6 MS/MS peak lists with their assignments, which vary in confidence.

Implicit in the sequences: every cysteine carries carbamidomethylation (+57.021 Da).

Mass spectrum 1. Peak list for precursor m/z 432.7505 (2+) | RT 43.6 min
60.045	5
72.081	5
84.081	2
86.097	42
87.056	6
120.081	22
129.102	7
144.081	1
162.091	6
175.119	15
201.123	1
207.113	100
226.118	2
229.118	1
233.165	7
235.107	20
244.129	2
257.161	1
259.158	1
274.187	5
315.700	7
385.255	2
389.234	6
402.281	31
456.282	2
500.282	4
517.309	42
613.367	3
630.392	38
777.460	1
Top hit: TVFDVKR
Confidence: doubtful
Other possibilities: FSLDVKR, doubtful
Identified fragments for the first candidate: 175.119 is y1, 402.281 is y3, 517.309 is y4, 259.158 is y4^2, 201.123 is b2, 385.255 is y3-NH3, 500.282 is y4-NH3, 72.081 is imm V, 84.081 is imm K-NH3, 120.081 is imm F

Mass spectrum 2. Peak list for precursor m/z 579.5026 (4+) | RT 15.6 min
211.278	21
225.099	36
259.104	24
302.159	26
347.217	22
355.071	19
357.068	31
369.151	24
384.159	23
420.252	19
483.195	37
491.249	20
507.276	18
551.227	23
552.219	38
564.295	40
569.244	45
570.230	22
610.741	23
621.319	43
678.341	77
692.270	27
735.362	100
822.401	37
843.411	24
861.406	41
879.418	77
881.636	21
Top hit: unknown

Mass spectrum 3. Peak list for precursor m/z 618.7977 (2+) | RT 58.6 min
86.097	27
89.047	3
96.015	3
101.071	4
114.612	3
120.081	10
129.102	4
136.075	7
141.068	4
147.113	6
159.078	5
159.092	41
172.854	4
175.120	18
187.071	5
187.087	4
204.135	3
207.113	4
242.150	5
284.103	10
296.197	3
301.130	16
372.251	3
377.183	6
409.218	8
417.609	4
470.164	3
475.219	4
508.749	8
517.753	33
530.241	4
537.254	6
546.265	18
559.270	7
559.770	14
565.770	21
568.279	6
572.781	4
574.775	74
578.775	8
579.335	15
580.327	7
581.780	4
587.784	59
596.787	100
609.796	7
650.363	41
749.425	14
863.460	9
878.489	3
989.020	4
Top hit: no confident match

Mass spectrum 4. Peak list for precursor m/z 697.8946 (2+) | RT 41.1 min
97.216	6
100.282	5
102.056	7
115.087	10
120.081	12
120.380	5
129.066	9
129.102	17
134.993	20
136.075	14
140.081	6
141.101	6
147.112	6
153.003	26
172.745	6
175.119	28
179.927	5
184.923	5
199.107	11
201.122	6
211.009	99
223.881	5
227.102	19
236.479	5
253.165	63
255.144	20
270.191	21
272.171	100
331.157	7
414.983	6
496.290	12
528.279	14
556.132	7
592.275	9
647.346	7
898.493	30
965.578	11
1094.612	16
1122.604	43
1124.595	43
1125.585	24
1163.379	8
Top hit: unknown

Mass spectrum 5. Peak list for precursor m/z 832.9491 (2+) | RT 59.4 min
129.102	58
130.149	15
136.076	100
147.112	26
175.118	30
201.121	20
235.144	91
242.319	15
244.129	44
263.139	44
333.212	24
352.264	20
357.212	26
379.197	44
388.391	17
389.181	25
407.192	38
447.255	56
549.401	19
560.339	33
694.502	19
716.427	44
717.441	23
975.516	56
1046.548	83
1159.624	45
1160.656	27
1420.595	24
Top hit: no confident match

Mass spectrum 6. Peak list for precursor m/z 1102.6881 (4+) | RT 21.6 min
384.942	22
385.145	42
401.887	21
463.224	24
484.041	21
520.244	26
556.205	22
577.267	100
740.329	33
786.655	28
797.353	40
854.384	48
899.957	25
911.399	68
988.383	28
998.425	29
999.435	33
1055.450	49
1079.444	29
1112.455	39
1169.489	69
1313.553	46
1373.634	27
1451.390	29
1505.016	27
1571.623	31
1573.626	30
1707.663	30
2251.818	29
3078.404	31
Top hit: none found

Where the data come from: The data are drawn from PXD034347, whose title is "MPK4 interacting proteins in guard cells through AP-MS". Sample from Arabidopsis thaliana. Experimental condition: treatment: bait: anti-FLAG immunoprecipitation; extract: anti-FLAG immunoprecipitate. Cleavage enzyme: trypsin. Tandem mass spectra were obtained on Q Exactive by means of HCD fragmentation.